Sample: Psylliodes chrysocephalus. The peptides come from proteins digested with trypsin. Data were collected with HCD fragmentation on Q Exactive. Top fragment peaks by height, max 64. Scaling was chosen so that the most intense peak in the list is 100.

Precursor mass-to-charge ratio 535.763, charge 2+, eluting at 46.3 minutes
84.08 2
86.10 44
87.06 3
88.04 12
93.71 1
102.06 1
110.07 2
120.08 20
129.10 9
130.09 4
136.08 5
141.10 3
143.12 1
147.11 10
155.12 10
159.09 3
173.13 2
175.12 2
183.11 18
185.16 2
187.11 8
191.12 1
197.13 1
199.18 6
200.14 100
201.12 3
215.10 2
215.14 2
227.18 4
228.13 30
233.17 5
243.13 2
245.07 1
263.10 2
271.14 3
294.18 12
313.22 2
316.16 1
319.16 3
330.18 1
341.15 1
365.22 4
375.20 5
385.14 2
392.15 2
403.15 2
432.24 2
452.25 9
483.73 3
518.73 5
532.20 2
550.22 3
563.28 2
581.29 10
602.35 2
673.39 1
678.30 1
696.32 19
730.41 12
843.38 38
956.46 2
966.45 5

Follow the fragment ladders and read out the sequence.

Precursor neutral mass is 1069.511 Da (m/z 535.763, charge state 2+).

y series from the C-terminal end, starting value H2O + H+ (19.018):
y1 147.11: +128.09 = K
y2 294.18: +147.07 = F
y3 365.22: +71.04 = A
y4 452.25: +87.03 = S
y5 581.29: +129.04 = E
y6 696.32: +115.03 = D
y7 843.38: +147.06 = F
y8 956.46: +113.08 = L/I
MH+ exceeds the last y ion by 114.06, corresponding to N

Series: b; read from: N-terminus; start: a proton (1.007):
b2 228.13: +227.12 = a gap that fits A + R, or L/I + N, or Q + V (order open)
b3 375.20: +147.07 = F

The peptide comes out as NLFDESAFK, calculated mass 1069.508 Da. Note that the steps do not separate L from I.

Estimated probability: 99%
Identified fragments: {"84.08": "imm. K-NH3", "86.10": "imm. L/I", "87.06": "a1", "88.04": "imm. D", "102.06": "imm. E", "120.08": "imm. F", "129.10": "y1-H2O", "130.09": "y1-NH3", "147.11": "y1", "200.14": "a2", "228.13": "b2", "245.07": "internal DE", "263.10": "internal FD", "294.18": "y2", "365.22": "y3", "375.20": "b3", "392.15": "internal FDE", "452.25": "y4", "563.28": "y5-H2O", "581.29": "y5", "678.30": "y6-H2O", "696.32": "y6", "843.38": "y7", "956.46": "y8"}